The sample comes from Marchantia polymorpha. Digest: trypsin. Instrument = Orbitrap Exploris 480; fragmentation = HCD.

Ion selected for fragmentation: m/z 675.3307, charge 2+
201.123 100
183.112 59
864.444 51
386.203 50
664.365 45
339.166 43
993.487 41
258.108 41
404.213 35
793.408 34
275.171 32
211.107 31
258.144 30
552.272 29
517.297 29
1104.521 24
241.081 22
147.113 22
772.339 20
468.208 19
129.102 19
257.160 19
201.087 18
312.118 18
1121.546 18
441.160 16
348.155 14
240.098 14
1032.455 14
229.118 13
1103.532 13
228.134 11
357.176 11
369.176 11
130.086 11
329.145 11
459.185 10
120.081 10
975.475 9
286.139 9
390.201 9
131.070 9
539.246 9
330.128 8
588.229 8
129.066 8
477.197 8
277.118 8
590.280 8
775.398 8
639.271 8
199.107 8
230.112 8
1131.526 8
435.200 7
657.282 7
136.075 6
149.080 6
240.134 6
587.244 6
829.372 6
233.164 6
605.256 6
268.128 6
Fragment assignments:
ion	m/z
immonium F	120.081
y1-H2O+	129.102
y1-NH3+	130.086
y1+	147.113
internal-EA	201.087
a2+	201.123
b2-H2O+	211.107
internal-VQ	228.134
b2+	229.118
internal-QE-CO	230.112
internal-QE-H2O	240.098
y2-H2O+	257.160
internal-QE	258.108
y2-NH3+	258.144
y2+	275.171
internal-EF	277.118
internal-EAE-H2O	312.118
internal-QEA	329.145
internal-EAE	330.128
b3-H2O+	339.166
internal-AEF	348.155
b3+	357.176
y3-H2O+	386.203
internal-EFI	390.201
y3+	404.213
b4-H2O+	468.208
internal-EAEF	477.197
y4+	517.297
b5-H2O+	539.246
y9-H2O++	552.272
y5+	664.365
y6-H2O+	775.398
y6+	793.408
y7+	864.444
y8-H2O+	975.475
y8+	993.487
y9-H2O+	1103.532
y9-NH3+	1104.521
y9+	1121.546
Rank 1: EVQEAEFIEQK (0.99)
Modified residues: none
Formula: C59H92N14O22
Theoretical neutral mass: 1348.6511 Da
Mass error: -3.1 ppm
Intensity explained: 77%
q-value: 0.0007
Order not fixed by the main ion series: E1-V2